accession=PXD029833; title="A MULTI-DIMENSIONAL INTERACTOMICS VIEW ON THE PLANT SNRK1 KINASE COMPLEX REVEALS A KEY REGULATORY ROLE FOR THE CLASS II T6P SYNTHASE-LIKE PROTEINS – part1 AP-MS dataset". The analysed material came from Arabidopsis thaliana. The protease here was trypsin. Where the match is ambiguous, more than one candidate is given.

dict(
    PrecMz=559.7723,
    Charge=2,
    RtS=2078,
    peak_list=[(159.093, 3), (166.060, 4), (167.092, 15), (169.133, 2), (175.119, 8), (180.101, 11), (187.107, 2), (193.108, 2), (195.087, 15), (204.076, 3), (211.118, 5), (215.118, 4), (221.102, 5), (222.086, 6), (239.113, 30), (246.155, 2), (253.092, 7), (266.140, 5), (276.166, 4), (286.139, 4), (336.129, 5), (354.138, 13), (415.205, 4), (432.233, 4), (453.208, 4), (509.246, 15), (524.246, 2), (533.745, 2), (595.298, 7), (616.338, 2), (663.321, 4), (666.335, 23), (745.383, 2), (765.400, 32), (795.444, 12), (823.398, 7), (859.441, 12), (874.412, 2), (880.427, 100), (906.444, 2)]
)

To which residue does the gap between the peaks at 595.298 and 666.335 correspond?
Peak-to-peak difference 71.037; matches alanine (A), residue mass 71.037.

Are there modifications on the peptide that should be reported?
No, nothing to report.

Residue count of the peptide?
9 residues in total.

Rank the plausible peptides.
THDVAYWAR (confident)

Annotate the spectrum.
880.427 y7, 765.400 y6, 239.113 b2, 666.335 y5, 509.246 y8++, 354.138 b3, 175.119 y1, 595.298 y4, 253.092 int HD, 221.102 b2-H2O, 211.118 a2, 336.129 b3-H2O, 453.208 b4, 432.233 y3, 415.205 y3-NH3, 286.139 int DVA, 159.093 imm(W), 524.246 b5, 246.155 y2

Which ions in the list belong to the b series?
b2, b3, b4 and b5.

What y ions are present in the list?
y1, y2, y3, y4, y5, y6, y7 and y8.